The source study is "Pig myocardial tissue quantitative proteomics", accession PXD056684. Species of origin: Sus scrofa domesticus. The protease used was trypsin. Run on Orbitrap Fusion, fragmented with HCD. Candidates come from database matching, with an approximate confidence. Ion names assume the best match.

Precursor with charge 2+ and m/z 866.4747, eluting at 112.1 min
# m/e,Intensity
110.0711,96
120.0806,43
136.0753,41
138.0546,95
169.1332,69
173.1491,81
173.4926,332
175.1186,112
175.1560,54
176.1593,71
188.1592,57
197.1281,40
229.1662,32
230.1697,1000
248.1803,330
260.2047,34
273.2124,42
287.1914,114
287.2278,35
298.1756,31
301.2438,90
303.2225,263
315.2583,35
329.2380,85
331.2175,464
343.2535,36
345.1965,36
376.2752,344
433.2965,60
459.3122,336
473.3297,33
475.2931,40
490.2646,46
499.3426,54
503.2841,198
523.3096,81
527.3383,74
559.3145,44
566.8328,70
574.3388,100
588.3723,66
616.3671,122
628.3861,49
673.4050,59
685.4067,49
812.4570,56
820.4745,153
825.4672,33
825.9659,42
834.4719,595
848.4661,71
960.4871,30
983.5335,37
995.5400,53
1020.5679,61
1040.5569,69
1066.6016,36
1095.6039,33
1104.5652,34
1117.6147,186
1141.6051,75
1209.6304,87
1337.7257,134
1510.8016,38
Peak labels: 376.2752: y1; 523.3096: y2; 1104.5652: y7; 331.2175: b1; 527.3383: b3; 628.3861: b4; 685.4067: b5; 848.4661: b6; 995.5400: b7; 1209.6304: b9; 459.3122: y2-CH4SO; 574.3388: y3-CH4SO; 673.4050: y4-CH4SO; 983.5335: y6-CH4SO; 1040.5569: y7-CH4SO; 1141.6051: y8-CH4SO; 1337.7257: y10-CH4SO; 303.2225: a1; 499.3426: a3; 820.4745: a6; 834.4719: precursor-CH4SO^2; 298.1756: int PVT; 120.0806: Imm-F; 136.0753: Imm-Y; 230.1697: whole tag
Proposed peptide: [TMT6plex]-TPVTGYFVDM[Oxidation]K[TMT6plex], probability 0.99
Mods: a TMT 6/10/11-plex tag on the N-terminus, oxidation on M10 and a TMT 6/10/11-plex tag on K11
Elemental formula: C74[13C]8H128N14[15N]2O22S
Theoretical neutral mass: 1730.9319 Da
Explained intensity: 58%
Bond coverage: 8 of 10
Neutral mass: 1730.935 Da
Order not shown by the fragments: P2-V3, V8-D9